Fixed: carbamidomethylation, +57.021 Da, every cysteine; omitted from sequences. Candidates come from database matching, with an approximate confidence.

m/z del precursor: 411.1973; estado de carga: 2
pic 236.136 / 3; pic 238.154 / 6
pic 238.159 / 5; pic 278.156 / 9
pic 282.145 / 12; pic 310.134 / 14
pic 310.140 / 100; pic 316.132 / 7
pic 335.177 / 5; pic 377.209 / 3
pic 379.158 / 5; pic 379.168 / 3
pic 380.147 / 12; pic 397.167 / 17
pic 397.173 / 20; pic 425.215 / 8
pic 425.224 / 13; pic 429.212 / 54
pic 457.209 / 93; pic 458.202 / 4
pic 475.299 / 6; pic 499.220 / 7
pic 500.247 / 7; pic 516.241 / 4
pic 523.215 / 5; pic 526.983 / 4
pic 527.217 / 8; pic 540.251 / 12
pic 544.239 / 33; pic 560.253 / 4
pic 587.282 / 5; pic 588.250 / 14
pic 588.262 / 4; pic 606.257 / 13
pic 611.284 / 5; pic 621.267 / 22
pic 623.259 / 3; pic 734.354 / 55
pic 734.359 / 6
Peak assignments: 278.156 is y2, 425.224 is y3, 540.251 is y4, 611.284 is y5, 282.145 is b3, 397.173 is b4, 544.239 is b5, 523.215 is y4-NH3, 379.158 is b4-H2O, 380.147 is b4-NH3, 527.217 is b5-NH3
Suggested sequence: N[Ammonia-loss]LADFMK
ID confidence: 0.50
Neutral mass: 820.380 Da

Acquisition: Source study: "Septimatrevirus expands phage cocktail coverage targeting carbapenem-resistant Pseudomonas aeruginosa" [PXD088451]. The peptides result from digestion with trypsin. MS instrument: timsTOF HT.